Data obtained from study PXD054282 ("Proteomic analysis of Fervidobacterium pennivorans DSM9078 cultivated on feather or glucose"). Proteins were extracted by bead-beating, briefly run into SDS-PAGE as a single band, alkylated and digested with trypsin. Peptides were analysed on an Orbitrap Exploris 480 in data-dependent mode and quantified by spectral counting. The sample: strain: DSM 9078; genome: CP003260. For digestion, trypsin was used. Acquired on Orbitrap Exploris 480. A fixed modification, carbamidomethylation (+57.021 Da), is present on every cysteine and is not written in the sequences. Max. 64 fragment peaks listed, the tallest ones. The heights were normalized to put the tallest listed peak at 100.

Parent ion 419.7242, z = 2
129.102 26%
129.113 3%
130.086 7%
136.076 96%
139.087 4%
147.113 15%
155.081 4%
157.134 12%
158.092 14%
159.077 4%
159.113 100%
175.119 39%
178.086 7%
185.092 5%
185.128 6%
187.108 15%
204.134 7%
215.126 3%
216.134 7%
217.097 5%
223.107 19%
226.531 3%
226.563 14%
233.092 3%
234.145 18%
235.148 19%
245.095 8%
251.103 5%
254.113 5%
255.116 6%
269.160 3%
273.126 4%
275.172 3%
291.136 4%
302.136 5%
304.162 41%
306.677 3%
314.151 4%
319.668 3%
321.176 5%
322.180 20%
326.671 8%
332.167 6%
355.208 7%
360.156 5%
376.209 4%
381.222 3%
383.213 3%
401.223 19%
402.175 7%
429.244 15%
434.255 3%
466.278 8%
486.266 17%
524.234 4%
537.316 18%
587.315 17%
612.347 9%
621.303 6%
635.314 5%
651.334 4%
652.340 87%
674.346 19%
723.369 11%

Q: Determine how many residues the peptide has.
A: The peptide has 7 residues.

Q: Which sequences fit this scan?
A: SVDAYKR (95%)

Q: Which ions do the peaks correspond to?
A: immonium R = 129.113; immonium Y = 136.076; y1-NH3 = 158.092; a2 = 159.113; y1 = 175.119; b2 = 187.108; y4(2+) = 269.160; b3 = 302.136; y5(2+) = 326.671; y6(2+) = 376.209; y3 = 466.278; y4 = 537.316; y5-NH3 = 635.314; y5 = 652.340

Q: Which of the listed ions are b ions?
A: b2 and b3.

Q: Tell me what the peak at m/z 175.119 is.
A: m/z 175.119, ion y1, the last residue (R), charge 1+.

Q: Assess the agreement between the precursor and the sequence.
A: Since the calculated m/z is 419.7245, the error works out to -0.7 ppm.